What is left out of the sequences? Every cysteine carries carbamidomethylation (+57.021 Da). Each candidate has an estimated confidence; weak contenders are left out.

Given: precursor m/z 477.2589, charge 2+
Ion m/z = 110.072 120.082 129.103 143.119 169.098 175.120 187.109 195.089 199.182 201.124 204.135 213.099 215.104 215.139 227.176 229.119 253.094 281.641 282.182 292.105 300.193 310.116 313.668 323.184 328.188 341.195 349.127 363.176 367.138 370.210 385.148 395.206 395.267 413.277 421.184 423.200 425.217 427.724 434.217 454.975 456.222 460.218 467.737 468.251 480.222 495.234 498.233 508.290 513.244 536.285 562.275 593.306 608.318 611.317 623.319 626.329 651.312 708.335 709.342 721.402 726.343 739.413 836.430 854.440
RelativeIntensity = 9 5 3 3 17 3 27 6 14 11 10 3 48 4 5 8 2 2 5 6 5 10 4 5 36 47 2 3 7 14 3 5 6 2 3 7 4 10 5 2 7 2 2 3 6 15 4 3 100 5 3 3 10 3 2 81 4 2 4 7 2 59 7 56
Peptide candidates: {"VDLLGDHGK": "firm"}
PTMs: none
Formula: C41H68N12O14
Precursor error: +5.7 ppm
Share of listed intensity explained: 83%
Taxon: Homo sapiens
Observed mass: 952.503 Da
Annotated peaks:
110.07 immonium H
129.10 y1-H2O
187.11 a2
195.09 int. HG
199.18 int. LL-CO
201.12 int. DL-CO
204.14 y2
215.10 b2
227.18 int. LL
229.12 int. DL
253.09 int. DH
300.19 a3
310.12 int. GDH
313.67 y6++
323.18 y3-H2O
328.19 b3
341.20 y3
367.14 int. GDHG
370.21 y7++
423.20 int. LGDH
427.72 y8++
456.22 y4
468.25 parent-H2O++
495.23 y5-H2O
513.24 y5
608.32 y6-H2O
626.33 y6
721.40 y7-H2O
739.41 y7
836.43 y8-H2O
854.44 y8

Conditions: Origin (species): Homo sapiens. The method of fragmentation was HCD.